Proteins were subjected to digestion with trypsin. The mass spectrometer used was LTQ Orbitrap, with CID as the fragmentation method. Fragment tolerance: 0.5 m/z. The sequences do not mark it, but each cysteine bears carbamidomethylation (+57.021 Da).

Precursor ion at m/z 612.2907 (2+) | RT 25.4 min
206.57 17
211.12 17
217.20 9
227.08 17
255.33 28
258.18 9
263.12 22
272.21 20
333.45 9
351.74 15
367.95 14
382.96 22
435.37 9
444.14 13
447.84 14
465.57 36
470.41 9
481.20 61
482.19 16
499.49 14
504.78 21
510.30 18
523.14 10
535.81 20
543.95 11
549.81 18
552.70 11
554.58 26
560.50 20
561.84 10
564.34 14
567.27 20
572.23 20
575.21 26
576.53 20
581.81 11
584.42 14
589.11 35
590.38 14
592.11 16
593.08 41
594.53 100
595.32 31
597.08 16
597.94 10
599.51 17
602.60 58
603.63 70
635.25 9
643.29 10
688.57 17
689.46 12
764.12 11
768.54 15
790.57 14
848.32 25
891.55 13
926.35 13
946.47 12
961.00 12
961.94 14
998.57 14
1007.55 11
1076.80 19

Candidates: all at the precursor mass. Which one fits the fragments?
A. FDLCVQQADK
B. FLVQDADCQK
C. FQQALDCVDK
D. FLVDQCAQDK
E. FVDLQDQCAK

Candidate A: FDLCVQQADK.

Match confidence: 99%
Marked peaks:
ion	m/z
y5	589.11
y7	848.32
y8^2+	481.20
b2	263.12
b5	635.25
y4-NH3	444.14
y5-NH3	572.23
prec-H2O^2+	603.63